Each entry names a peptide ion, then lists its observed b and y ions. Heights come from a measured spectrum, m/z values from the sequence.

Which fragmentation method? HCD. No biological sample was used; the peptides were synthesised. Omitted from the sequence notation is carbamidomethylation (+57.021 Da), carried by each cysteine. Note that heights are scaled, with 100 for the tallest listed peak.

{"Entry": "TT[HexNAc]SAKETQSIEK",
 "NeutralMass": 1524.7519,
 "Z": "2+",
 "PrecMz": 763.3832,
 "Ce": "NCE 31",
 "peaks": {"276.155": [47.0, "y2"],"389.239": [10.0, "y3"],"476.271": [21.0, "y4"],"481.761": [16.0, "y8++"],"517.280": [15.0, "y9++"],"560.796": [100.0, "y10++"],"604.330": [14.0, "y5"],"705.378": [47.0, "y6"],"712.859": [3.0, "y11++"],"834.420": [77.0, "y7"],"962.515": [43.0, "y8"],"1033.552": [27.0, "y9"],"1120.584": [78.0, "y10"]}}

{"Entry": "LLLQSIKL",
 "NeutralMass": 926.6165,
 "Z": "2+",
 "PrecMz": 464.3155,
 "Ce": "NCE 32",
 "peaks": {"132.102": [14.0, "y1"],"227.175": [55.0, "b2"],"260.197": [45.0, "y2"],"340.259": [5.0, "b3"],"373.281": [9.0, "y3"],"460.313": [27.0, "y4"],"588.372": [23.0, "y5"],"701.456": [100.0, "y6"],"814.540": [28.0, "y7"]}}

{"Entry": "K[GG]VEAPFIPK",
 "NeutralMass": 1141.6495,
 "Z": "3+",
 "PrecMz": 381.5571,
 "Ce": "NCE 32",
 "peaks": {"147.113": [13.0, "y1"],"244.166": [100.0, "y2"],"301.189": [30.0, "y5++"],"342.214": [12.0, "b2"],"357.250": [15.0, "y3"],"471.256": [27.0, "b3"],"504.318": [12.0, "y4"],"542.293": [9.0, "b4"],"601.371": [21.0, "y5"],"639.346": [1.0, "b5"],"672.408": [6.0, "y6"],"786.414": [2.0, "b6"],"801.451": [2.0, "y7"]}}

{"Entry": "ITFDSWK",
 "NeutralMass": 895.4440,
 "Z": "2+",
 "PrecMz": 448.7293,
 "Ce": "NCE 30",
 "peaks": {"147.113": [8.0, "y1"],"215.139": [22.0, "b2"],"333.192": [17.0, "y2"],"341.663": [1.0, "y5++"],"420.224": [30.0, "y3"],"535.251": [23.0, "y4"],"682.320": [85.0, "y5"],"783.367": [100.0, "y6"]}}

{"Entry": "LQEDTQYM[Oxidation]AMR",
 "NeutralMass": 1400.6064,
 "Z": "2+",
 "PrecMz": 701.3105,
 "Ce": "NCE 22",
 "peaks": {"175.119": [8.0, "y1"],"242.150": [68.0, "b2"],"306.159": [5.0, "y2"],"371.193": [16.0, "b3"],"377.197": [11.0, "y3"],"486.219": [8.0, "b4"],"524.232": [10.0, "y4"],"580.739": [4.0, "y9++"],"587.267": [5.0, "b5"],"644.768": [21.0, "y10++"],"687.295": [24.0, "y5"],"715.326": [6.0, "b6"],"815.354": [12.0, "y6"],"878.389": [3.0, "b7"],"916.402": [16.0, "y7"],"1025.424": [3.0, "b8"],"1031.428": [26.0, "y8"],"1096.462": [9.0, "b9"],"1160.471": [100.0, "y9"],"1227.502": [3.0, "b10"],"1288.530": [2.0, "y10"]}}

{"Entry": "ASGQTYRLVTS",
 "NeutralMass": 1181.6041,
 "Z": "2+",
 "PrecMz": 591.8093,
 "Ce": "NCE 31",
 "peaks": {"106.050": [7.0, "y1"],"159.076": [38.0, "b2"],"207.098": [100.0, "y2"],"344.156": [9.0, "b4"],"382.688": [23.0, "b7++"],"439.230": [20.0, "b8++"],"539.288": [7.0, "b10++"],"575.351": [10.0, "y5"],"738.414": [36.0, "y6"],"764.369": [20.0, "b7"],"839.462": [71.0, "y7"],"877.453": [38.0, "b8"],"967.521": [7.0, "y8"],"976.521": [61.0, "b9"],"1024.542": [32.0, "y9"],"1111.574": [7.0, "y10"]}}

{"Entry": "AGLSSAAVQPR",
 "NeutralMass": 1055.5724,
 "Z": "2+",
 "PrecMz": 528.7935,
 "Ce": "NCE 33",
 "peaks": {"129.066": [5.0, "b2"],"175.119": [5.0, "y1"],"242.150": [14.0, "b3"],"272.172": [19.0, "y2"],"329.182": [8.0, "b4"],"400.230": [19.0, "y3"],"416.214": [3.0, "b5"],"487.251": [2.0, "b6"],"499.299": [30.0, "y4"],"558.288": [2.0, "b7"],"570.336": [52.0, "y5"],"641.373": [53.0, "y6"],"728.405": [74.0, "y7"],"815.437": [100.0, "y8"],"928.521": [3.0, "y9"],"985.543": [2.0, "y10"]}}